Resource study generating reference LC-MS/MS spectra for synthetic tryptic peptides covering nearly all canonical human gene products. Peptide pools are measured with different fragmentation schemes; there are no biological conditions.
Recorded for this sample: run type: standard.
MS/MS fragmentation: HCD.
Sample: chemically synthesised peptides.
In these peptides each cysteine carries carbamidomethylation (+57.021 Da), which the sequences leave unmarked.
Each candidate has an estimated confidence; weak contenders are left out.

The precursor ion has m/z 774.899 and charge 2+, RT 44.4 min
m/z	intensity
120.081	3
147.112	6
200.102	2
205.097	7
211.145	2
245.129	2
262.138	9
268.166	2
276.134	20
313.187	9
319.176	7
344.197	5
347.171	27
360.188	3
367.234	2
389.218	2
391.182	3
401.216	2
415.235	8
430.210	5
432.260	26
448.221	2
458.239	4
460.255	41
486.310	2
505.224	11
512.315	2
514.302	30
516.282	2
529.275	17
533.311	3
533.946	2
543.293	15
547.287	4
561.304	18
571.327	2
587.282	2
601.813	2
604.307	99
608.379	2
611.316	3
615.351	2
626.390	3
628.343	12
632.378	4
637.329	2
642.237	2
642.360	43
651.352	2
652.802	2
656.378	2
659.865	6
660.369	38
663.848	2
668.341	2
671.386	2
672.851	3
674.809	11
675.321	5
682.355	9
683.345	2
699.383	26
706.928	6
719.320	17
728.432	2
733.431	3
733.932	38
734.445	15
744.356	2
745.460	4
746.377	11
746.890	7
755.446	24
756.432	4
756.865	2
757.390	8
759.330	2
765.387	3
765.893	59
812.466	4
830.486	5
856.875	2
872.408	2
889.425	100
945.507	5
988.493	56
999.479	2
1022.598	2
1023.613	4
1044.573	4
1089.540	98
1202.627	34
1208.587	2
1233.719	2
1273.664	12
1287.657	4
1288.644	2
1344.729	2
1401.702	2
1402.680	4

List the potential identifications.
FGAALTVLGDVNEDK
Conf.: 0.99
Competing matches: n/a

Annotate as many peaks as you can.
889.425	y8
1089.540	y10
765.893	parent-H2O^2+
988.493	y9
642.360	b7-H2O
460.255	b5
660.369	b7
1202.627	y11
347.171	b4
432.260	a5
755.446	b8-H2O
276.134	b3
561.304	b6
719.320	y6
543.293	b6-H2O
1273.664	y12
505.224	y4
313.187	internal GAAL
262.138	y2
319.176	a4
205.097	b2
147.112	y1
945.507	b10
830.486	b9
1044.573	b11
1287.657	b13
632.378	a7
812.466	b9-H2O
1402.680	b14
391.182	y3
533.311	a6
672.851	y13^2+
120.081	immonium F
200.102	internal GAA
872.408	y8-NH3
601.813	y11^2+
637.329	y12^2+
663.848	y13-H2O^2+

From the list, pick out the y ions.
y1, y2, y3, y4, y6, y8, y9, y10, y11, y12 and y13.